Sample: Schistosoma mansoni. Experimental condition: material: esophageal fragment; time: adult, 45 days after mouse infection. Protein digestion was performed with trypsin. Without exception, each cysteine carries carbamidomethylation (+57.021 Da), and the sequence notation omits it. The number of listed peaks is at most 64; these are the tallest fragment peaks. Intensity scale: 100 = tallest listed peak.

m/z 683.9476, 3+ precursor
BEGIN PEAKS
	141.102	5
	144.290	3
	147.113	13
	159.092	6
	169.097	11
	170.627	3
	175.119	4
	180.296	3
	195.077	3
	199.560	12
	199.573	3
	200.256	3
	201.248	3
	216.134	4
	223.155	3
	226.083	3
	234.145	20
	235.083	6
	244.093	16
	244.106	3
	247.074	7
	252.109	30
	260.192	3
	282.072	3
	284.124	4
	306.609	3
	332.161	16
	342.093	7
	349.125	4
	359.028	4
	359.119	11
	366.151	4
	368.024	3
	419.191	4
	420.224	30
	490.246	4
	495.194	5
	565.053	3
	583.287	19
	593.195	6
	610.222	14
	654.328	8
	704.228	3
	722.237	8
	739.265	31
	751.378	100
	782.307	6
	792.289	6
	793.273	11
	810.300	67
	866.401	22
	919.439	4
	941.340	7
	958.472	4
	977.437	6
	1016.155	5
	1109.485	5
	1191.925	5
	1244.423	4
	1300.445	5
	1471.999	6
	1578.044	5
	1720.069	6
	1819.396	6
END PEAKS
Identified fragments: 751.378 y6; 810.300 b7; 739.265 b6; 420.224 y3; 252.109 b2; 866.401 y7; 234.145 y2; 583.287 y4; 332.161 internal PAY; 244.093 internal NE; 610.222 b5; 147.113 y1; 169.097 internal PA; 359.119 internal NED; 793.273 b7-NH3; 722.237 b6-NH3; 654.328 y5; 941.340 b8; 247.074 internal MD; 593.195 b5-NH3; 235.083 b2-NH3; 159.092 imm W; 792.289 b7-H2O; 782.307 a7; 977.437 y8-NH3; 1109.485 y9; 141.102 internal PA-CO; 495.194 b4; 349.125 b3-NH3; 216.134 y2-H2O; 366.151 b3; 284.124 internal DPA; 226.083 internal NE-H2O
Candidate peptides:
- NHNEDEAMDQDPAYWSK (0.99)
Elemental formula: C86H120N24O33S
Theoretical neutral mass: 2048.8170 Da
Explained intensity: 80%
Bonds covered: 14 of 16
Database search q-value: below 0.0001
Neutral mass: 2048.821 Da
Residues whose order the peaks leave open: N1-H2, D9-Q10